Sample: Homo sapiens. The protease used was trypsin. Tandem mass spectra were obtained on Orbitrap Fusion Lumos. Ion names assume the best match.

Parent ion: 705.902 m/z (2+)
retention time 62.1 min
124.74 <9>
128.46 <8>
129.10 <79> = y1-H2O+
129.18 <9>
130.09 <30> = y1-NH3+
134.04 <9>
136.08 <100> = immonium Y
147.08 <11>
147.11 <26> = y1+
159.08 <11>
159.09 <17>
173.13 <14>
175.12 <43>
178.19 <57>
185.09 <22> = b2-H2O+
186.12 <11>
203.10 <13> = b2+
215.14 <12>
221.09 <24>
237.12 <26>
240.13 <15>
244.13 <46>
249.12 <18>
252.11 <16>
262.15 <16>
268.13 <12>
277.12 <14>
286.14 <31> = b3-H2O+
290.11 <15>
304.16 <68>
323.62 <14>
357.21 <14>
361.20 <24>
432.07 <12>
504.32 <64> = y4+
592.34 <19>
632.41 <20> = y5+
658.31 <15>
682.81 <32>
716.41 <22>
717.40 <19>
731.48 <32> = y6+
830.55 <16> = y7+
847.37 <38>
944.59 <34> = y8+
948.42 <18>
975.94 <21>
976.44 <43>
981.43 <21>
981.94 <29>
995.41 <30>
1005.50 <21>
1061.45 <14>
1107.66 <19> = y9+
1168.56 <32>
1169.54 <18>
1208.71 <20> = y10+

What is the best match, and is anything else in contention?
{"TTTYNVVKPFLK": "almost certain"}

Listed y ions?
y1, y4, y5, y6, y7, y8, y9 and y10.

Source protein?
Retinaldehyde-binding protein 1 (RLBP1, P12271), residues 248 to 259.

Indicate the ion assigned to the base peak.
Assignment for m/z 136.08: immonium Y, i.e. the immonium ion of tyrosine.

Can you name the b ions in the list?
b2.